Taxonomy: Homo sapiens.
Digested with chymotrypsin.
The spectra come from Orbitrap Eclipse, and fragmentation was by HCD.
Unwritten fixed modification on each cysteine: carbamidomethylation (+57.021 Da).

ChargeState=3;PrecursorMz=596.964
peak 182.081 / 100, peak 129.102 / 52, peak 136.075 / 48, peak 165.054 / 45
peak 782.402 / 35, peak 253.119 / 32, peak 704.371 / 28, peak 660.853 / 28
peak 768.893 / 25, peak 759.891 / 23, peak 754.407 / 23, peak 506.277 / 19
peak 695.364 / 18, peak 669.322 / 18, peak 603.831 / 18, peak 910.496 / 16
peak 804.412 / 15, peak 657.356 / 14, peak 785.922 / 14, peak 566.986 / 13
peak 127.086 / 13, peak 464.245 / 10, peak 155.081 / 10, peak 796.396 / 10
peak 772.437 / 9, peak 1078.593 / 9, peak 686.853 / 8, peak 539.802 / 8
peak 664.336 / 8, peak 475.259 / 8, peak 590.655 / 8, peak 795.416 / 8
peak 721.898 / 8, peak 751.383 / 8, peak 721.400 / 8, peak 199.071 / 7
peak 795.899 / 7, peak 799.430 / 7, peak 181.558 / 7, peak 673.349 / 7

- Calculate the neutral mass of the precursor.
  It comes to 1787.870 Da, via (m/z − 1.00728) × 3.

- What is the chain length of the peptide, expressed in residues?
  15 amino acid residues.

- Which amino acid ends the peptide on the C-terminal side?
  The residue is tyrosine (Y).

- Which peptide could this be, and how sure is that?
  KKLLEAHEEQNSEAY, 99%

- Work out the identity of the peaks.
  129.10 b2^2
136.08 Imm-Y
182.08 y1
253.12 y2
539.80 b9^2
603.83 b10^2
660.85 b11^2
695.36 b12-H2O^2
704.37 b12^2
759.89 b13-H2O^2
768.89 b13^2
795.42 b14-H2O^2
795.90 b14-NH3^2
796.40 b14-NH3^2 M+1
804.41 b14^2
1078.59 b9

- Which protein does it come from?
  Beta-soluble NSF attachment protein (NAPB, Q9H115), residues 245 to 259.

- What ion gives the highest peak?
  For m/z 182.081, the assignment is y1: the last residue (Y), charge 1+.

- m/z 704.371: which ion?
  m/z: 704.371 | Ion: b12^2 | Description: the first 12 residues (KKLLEAHEEQNS), charge 2+